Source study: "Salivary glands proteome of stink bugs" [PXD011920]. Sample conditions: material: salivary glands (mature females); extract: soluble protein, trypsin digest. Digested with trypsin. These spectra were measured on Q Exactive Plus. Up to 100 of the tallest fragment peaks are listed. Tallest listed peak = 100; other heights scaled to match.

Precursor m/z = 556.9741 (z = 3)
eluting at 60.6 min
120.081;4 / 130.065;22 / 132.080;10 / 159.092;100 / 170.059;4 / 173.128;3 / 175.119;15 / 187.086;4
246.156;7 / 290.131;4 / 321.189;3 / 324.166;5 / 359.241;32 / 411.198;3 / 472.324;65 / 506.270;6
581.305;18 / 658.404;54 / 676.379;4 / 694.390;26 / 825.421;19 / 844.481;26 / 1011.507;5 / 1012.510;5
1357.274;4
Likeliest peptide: SVHSIGLMWWLLAR
Conf.: firm, 99%
Modified residues: none | Chemical formula: C79H121N21O17S | Monoisotopic mass: 1667.8970 Da | Mass error: +2.1 ppm | Share of listed intensity explained: 88% | Bond coverage: 10 of 13 | Order taken from the database: S1-H3, I5-G6
Peak labels: 159.092 imm. W; 472.324 y4; 658.404 y5; 359.241 y3; 694.390 b7; 844.481 y6; 825.421 b8; 581.305 b6; 175.119 y1; 246.156 y2; 506.270 b5-H2O; 324.166 b3; 1012.510 b9 13C; 1011.507 b9; 676.379 b7-H2O; 411.198 b4; 321.189 y5-NH3^2+